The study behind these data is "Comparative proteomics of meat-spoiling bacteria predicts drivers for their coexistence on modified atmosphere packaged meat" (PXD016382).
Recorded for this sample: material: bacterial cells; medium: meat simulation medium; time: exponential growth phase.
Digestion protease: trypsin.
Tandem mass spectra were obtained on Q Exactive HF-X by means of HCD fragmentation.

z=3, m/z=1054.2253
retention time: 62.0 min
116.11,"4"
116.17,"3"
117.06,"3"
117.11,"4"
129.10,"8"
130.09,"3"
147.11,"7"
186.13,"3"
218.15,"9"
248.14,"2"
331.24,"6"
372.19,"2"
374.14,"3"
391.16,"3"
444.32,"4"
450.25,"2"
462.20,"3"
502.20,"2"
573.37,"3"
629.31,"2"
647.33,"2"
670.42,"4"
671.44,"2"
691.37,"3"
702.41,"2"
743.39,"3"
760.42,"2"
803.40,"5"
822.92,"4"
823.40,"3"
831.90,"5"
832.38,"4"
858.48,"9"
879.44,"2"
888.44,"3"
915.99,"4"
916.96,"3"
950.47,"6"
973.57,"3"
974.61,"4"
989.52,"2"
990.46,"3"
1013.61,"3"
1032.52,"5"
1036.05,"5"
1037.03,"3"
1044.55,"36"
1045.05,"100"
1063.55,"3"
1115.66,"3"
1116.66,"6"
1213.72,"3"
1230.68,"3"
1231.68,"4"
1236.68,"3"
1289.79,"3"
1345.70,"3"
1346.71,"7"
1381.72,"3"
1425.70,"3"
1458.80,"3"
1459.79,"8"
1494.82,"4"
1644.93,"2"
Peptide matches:
* VGIILASHGEFAEGILQSGAM[+15.9949]IFGEQENVK [60%]
Precursor neutral mass: 3159.654 Da
Peak identities:
- a2, 129.10
- y1-NH3, 130.09
- y1, 147.11
- b14^2, 691.37
- y7, 803.40
- y8, 950.47
- y9, 1063.55
- b14, 1381.72
- y13, 1425.70
- b15, 1494.82
Probably mixed in: QFDAGKLDDAAGTIEELLAK [z=2] - y2 218.15, y3 331.24, b3 391.16, y4 444.32, b4 462.20, y5 573.37, b6 647.33, y6 702.41, y9 973.57, b9 990.46, y13 1345.70